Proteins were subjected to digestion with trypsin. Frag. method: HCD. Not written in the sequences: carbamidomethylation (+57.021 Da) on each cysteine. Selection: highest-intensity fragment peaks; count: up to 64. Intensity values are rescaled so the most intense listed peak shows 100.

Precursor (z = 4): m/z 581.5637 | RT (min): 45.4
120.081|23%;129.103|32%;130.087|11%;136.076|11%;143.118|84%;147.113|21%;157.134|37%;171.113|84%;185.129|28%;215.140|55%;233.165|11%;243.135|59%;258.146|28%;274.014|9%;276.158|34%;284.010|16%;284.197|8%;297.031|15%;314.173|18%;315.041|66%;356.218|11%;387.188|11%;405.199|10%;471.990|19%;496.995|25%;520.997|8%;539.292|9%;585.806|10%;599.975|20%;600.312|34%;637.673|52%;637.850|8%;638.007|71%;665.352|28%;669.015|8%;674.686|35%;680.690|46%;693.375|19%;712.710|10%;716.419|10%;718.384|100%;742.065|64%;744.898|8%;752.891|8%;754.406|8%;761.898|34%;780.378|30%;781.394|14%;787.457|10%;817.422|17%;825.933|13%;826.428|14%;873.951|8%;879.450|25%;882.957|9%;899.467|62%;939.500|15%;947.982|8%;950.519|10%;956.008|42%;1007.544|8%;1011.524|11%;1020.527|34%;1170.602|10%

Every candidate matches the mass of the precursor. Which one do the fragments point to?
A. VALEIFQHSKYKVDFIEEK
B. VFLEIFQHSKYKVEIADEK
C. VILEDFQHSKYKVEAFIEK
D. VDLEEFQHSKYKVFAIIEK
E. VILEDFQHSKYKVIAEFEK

Pick A, VALEIFQHSKYKVDFIEEK. Matched b and y ion counts: 22 for A, 3 for B, 4 for C, 4 for D and 4 for E.

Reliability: very strong
Marked peaks:
immonium F: 120.081
y1-H2O: 129.103
y1-NH3: 130.087
immonium Y: 136.076
a2: 143.118
y1: 147.113
int(AL-CO): 157.134
b2: 171.113
int(AL): 185.129
int(LE-CO): 215.140
int(LE): 243.135
y2-H2O: 258.146
y2: 276.158
b3: 284.197
int(ALE): 314.173
int(LEI): 356.218
y3-H2O: 387.188
y3: 405.199
y9++: 585.806
y14+++: 599.975
y14+++ M+1: 600.312
y15+++: 637.673
y15+++ M+1: 638.007
y5: 665.352
y16+++: 680.690
y11++: 693.375
y17+++: 718.384
y18+++: 742.065
y12-H2O++: 752.891
y12++: 761.898
y6: 780.378
y13-NH3++: 817.422
y13++: 825.933
y13++ M+1: 826.428
y7: 879.450
y14++: 899.467
y15++: 956.008
y8: 1007.544
y16-H2O++: 1011.524
y16++: 1020.527
y9: 1170.602